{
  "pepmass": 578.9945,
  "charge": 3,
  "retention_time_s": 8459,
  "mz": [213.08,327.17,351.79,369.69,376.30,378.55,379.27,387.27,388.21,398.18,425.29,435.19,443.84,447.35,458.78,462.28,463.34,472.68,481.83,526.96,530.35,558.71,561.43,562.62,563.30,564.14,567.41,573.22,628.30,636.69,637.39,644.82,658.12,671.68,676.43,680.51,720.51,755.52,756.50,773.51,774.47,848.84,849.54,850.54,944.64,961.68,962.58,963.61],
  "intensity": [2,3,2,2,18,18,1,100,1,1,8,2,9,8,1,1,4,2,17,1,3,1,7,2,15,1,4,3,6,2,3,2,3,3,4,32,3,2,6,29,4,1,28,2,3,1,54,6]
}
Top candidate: [TMT6plex]-EITFELPDNAK[TMT6plex]
Estimated confidence: 50%
Alternative assignments: [TMT6plex]-ELTFELPDNAK[TMT6plex] - 50%
The sequence fits with Ile and with Leu.
Neutral mass: 1733.962 Da
Marked peaks (top candidate): y(1) (376.30) | y(2) (447.35) | y(3) (561.43) | y(4) (676.43) | y(5) (773.51) | y(5)++ (387.27) | y(6)++ (443.84) | b(4) (720.51) | b(5) (849.54) | b(5)++ (425.29) | b(6) (962.58) | b(6)++ (481.83) | b(7)++ (530.35) | b(10)++ (680.51) | y(5)-NH3 (756.50) | b(6)-H2O (944.64) | y(3) isotope (562.62) | y(5) isotope (774.47) | b(5) isotope (850.54) | b(6) isotope (963.61)

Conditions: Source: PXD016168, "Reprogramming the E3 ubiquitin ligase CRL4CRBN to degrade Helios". The sample was sourced from Homo sapiens. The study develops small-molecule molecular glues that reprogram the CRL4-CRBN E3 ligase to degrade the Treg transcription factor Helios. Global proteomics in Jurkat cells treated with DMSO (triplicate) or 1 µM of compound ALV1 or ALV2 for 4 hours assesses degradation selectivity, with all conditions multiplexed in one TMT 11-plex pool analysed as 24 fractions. Conditions of this sample: run type: fraction series; strain: Jurkat; material: cells; health: T-cell acute lymphoblastic leukemia cell line; time: 4 hours; tmt channels: vehicle (DMSO) x3, ALV1 1 µM, ALV2 1 µM; fraction: 16. Cleavage enzyme: trypsin. Acquired on Orbitrap Fusion Lumos with CID. MS2 resolution: low (0.5 m/z tolerance).